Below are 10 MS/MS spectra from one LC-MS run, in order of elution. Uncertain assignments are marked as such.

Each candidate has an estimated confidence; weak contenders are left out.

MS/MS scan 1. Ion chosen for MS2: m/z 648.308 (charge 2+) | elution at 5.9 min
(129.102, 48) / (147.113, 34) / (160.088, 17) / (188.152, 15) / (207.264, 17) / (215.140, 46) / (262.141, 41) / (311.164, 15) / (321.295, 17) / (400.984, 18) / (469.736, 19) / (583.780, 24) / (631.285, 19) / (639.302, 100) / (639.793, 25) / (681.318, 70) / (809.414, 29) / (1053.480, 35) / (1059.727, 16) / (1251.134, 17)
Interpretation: ELDEKGQAYDK
P(correct): 99%
Not ruled out: -
Backbone bonds with an ion: 7 of 10 | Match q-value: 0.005
What each peak is:
- 639.30: p-H2O^2+
- 681.32: y6
- 129.10: y1-H2O
- 215.14: a2
- 262.14: y2
- 1053.48: y9
- 147.11: y1
- 809.41: y7
- 639.79: p-NH3^2+
- 583.78: y10^2+
- 469.74: y8^2+

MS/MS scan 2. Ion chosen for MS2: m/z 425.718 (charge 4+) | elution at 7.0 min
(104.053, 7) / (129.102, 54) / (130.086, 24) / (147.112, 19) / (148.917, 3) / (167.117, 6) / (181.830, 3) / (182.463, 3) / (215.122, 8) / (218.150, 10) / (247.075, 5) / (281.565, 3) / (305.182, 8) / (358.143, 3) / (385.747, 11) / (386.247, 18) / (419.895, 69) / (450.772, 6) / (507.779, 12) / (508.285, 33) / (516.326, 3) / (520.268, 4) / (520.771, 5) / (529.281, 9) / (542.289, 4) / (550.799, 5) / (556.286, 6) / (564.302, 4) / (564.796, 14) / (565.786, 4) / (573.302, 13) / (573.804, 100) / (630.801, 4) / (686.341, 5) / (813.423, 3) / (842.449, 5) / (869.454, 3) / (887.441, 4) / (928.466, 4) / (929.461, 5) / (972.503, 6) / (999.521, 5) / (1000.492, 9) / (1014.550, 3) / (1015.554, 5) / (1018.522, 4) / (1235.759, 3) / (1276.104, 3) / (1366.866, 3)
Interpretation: no peptide assigned

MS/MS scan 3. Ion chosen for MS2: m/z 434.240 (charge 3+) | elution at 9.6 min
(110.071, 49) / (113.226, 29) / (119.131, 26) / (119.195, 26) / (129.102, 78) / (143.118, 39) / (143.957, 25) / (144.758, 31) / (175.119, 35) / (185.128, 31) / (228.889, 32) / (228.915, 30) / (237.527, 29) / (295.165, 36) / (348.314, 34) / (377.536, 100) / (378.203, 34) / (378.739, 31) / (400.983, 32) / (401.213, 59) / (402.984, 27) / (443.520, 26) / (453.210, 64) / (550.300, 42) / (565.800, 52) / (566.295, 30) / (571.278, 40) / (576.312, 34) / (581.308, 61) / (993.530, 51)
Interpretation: VAHLEAVKYDR
P(correct): 90%
Not ruled out: -
Backbone bonds with an ion: 7 of 10 | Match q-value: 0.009
What each peak is:
- 377.54: y9^3+
- 453.21: y3
- 581.31: y4
- 401.21: y10^3+
- 565.80: y9^2+
- 993.53: y8
- 110.07: immonium H
- 550.30: b5
- 143.12: a2
- 175.12: y1

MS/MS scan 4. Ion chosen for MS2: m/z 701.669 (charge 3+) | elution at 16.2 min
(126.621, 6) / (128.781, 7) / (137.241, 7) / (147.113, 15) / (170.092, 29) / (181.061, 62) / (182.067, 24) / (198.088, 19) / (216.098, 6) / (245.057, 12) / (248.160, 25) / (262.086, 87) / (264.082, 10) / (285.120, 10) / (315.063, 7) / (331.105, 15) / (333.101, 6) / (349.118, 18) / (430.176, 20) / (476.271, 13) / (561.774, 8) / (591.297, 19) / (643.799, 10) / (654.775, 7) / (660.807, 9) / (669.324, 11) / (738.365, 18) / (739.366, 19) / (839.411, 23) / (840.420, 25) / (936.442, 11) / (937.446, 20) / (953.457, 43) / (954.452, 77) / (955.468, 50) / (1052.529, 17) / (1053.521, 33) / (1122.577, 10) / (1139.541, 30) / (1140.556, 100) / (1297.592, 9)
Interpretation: no reliable match
Some peaks fit a peptide that may have been co-isolated: NM[+15.9949]SVNTFDEVTK (2+, m/z 700.82): y1 147.11, y2 248.16, b2 262.09, b3 349.12, y4 476.27, y5 591.30, y6 738.37, y7 839.41, y8 953.46, y9 1052.53

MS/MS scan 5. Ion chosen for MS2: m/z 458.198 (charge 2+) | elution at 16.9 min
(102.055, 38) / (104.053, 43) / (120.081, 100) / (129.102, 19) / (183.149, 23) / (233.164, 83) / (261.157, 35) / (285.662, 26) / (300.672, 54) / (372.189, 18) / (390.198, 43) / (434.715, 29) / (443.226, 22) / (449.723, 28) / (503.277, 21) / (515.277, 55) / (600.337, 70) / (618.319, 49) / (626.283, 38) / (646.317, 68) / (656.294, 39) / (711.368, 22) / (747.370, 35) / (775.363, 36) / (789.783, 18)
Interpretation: unidentified
Some peaks fit a peptide that may have been co-isolated: GRIMGMEPIEGGK (3+, m/z 458.90): y3 261.16, y4 390.20, b5 515.28, y6 600.34, b6 646.32, b7 775.36

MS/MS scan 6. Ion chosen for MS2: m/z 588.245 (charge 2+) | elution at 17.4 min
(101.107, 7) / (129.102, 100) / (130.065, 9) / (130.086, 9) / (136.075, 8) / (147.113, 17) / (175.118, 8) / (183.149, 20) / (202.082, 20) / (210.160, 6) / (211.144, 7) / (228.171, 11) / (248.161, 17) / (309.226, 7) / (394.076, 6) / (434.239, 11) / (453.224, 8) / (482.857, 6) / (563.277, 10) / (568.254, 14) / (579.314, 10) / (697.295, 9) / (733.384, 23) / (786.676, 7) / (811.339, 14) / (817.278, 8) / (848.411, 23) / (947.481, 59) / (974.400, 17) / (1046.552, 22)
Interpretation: SNYNEDFMR
P(correct): 95%
Not ruled out: -
Backbone bonds with an ion: 6 of 8 | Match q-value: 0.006
What each peak is:
- 202.08: b2
- 974.40: y7
- 811.34: y6
- 568.25: y4
- 697.30: y5
- 453.22: y3
- 175.12: y1
- 136.08: immonium Y
Likely also present: KVVDGIEWTK (2+, m/z 587.83): y1 147.11, b2 228.17, y2 248.16, y3 434.24, y4 563.28, y6 733.38, y7 848.41, y8 947.48, y9 1046.55

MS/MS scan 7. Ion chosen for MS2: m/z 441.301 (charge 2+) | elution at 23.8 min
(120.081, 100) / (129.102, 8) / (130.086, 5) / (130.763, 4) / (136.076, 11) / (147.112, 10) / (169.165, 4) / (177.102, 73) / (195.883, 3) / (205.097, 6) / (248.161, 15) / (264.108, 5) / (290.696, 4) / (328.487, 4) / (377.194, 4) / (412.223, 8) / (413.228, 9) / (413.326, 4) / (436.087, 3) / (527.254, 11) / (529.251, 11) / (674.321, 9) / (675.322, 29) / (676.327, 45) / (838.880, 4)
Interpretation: unknown

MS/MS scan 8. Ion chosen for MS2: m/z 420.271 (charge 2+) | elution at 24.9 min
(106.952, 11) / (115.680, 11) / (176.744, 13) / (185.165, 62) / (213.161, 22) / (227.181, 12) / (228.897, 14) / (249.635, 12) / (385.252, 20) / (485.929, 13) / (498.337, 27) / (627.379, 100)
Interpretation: VIELPIR
P(correct): 70%
Not ruled out: -
What each peak is:
- 627.38: y5
- 185.17: a2
- 498.34: y4
- 213.16: b2
- 385.25: y3

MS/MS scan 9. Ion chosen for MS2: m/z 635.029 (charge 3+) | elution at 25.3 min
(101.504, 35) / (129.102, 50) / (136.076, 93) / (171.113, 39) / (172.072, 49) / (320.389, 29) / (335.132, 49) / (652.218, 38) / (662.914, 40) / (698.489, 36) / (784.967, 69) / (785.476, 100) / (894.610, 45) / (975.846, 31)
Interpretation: NGYPFEIVKPDKAVVVK
P(correct): 60%
Not ruled out: -
What each peak is:
- 785.48: y14^2+ isotope
- 136.08: immonium Y
- 784.97: y14^2+
- 129.10: y1-H2O
- 335.13: b3
- 172.07: b2
- 662.91: y12^2+
- 171.11: internal AV

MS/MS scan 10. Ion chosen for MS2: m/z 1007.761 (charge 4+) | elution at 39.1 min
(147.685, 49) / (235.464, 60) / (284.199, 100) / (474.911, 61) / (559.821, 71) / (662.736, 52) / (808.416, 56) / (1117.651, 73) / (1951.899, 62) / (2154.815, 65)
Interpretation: GIIVNGGPNNVVDGEKIDVGPWVYEADCPVLAVDHAPAK
P(correct): 60%
Not ruled out: -
What each peak is:
- 284.20: b3
- 1117.65: y11
- 808.42: y8

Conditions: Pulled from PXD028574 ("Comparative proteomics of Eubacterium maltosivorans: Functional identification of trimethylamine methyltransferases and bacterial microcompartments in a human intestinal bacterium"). The sample was prepared from Eubacterium maltosivorans. Cell pellets were sonicated, reduced (DTT), denatured (urea), alkylated (acrylamide), cleaned up by PAC on speedbeads, trypsin-digested overnight; peptides analysed by nanoLC-MS/MS on an Orbitrap Exploris 480. Recorded for this sample: material: cells; medium: basal medium with 2.5 g/L peptone and 2.5 g/L yeast extract; treatment: carnitine; dose: 20 mM; time: late exponential phase. Protease used: trypsin. Mass spectrometer Orbitrap Exploris 480, fragmentation HCD.